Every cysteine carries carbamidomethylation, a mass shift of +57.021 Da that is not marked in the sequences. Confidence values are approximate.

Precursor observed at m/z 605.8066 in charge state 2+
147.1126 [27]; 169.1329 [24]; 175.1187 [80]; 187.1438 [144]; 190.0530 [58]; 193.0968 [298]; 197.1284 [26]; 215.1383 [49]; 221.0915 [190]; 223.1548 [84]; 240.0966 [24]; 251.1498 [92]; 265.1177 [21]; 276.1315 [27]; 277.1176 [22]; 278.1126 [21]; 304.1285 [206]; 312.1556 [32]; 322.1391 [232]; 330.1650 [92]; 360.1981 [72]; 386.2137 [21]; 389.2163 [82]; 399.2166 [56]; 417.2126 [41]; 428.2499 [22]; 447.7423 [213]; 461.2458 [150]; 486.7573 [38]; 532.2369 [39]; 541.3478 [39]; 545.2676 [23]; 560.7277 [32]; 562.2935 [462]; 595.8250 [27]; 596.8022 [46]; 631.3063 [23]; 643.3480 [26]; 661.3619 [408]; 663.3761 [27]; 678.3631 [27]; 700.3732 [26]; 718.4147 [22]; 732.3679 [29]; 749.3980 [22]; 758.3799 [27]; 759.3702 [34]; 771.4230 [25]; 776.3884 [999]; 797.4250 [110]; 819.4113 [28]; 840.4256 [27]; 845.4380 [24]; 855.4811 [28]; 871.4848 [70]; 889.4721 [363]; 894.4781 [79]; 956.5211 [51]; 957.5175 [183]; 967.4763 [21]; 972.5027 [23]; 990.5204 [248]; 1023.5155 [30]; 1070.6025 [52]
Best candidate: GYTLDVTTGQR [99%]
Monoisotopic mass: 1209.5990 Da; Cleavages seen: 8 of 10; Residues the ladder does not order: G1-Y2, G9-Q10
Annotation: 175.1187 y1; 360.1981 y3; 461.2458 y4; 562.2935 y5; 661.3619 y6; 776.3884 y7; 889.4721 y8; 990.5204 y9; 221.0915 b2; 322.1391 b3; 545.2676 y5-NH3; 643.3480 y6-H2O; 758.3799 y7-H2O; 972.5027 y9-H2O; 486.7573 y9-H2O++; 304.1285 b3-H2O; 417.2126 b4-H2O; 532.2369 b5-H2O; 631.3063 b6-H2O; 193.0968 a2; 596.8022 parent-H2O++; 187.1438 int TL-CO; 197.1284 int TL-H2O; 215.1383 int TL; 265.1177 int YT; 312.1556 int TLD-H2O; 330.1650 int TLD

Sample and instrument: The sample was taken from Homo sapiens. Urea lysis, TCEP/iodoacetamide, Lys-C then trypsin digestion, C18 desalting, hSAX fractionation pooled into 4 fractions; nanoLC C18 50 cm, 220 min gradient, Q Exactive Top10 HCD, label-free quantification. Fragmentation method: HCD.